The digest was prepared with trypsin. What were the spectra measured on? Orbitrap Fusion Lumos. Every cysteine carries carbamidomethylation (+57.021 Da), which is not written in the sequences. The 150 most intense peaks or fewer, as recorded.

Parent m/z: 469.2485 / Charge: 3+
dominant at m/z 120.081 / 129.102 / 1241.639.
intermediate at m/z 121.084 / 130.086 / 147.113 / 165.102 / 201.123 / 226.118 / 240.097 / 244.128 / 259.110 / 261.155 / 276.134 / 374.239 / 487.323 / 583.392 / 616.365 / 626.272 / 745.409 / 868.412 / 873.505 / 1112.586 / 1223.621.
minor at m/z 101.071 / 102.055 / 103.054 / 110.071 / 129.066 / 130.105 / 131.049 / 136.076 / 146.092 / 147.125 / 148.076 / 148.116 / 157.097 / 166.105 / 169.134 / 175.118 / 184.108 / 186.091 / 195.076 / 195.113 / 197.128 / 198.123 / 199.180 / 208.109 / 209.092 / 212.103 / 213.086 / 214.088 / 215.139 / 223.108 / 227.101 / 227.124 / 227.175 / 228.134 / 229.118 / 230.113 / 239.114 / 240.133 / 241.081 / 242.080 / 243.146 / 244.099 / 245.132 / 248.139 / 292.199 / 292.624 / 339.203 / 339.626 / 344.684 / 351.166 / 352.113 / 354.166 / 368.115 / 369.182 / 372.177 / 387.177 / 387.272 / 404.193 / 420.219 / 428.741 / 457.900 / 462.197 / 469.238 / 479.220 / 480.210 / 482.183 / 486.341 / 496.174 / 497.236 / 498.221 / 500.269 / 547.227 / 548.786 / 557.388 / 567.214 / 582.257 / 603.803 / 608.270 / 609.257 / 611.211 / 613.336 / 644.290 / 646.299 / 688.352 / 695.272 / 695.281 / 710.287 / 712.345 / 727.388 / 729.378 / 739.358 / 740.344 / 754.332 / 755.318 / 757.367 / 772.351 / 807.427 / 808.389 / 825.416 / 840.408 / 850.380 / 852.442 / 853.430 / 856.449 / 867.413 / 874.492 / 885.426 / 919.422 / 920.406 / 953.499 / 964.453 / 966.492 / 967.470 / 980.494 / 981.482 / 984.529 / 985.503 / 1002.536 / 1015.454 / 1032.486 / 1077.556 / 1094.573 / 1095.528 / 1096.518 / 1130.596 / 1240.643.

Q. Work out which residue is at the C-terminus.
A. Lysine, K.

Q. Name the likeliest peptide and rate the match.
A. FQQEKEELINK, 99%

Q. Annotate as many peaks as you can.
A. 101.071 -> imm(Q) | 102.055 -> imm(E) | 120.081 -> imm(F) | 121.084 -> imm(F) M+1 | 129.102 -> y(1)-H2O | 130.086 -> y(1)-NH3 | 130.105 -> y(1)-H2O M+1 | 147.113 -> y(1) | 148.116 -> y(1) M+1 | 199.180 -> int LI-CO | 227.175 -> int LI | 228.134 -> int IN | 243.146 -> y(2)-H2O | 244.128 -> y(2)-NH3 | 245.132 -> y(2)-NH3 M+1 | 248.139 -> a(2) | 259.110 -> b(2)-NH3 | 261.155 -> y(2) | 276.134 -> b(2) | 354.166 -> int EEL-H2O | 372.177 -> int EEL | 374.239 -> y(3) | 387.177 -> b(6)-NH3++ | 404.193 -> b(3) | 428.741 -> y(7)-NH3++ | 487.323 -> y(4) | 500.269 -> int KEEL | 616.365 -> y(5) | 745.409 -> y(6) | 873.505 -> y(7) | 919.422 -> b(7) | 984.529 -> y(8)-H2O | 1002.536 -> y(8) | 1112.586 -> y(9)-H2O | 1130.596 -> y(9) | 1240.643 -> y(10)-H2O | 1241.639 -> y(10)-NH3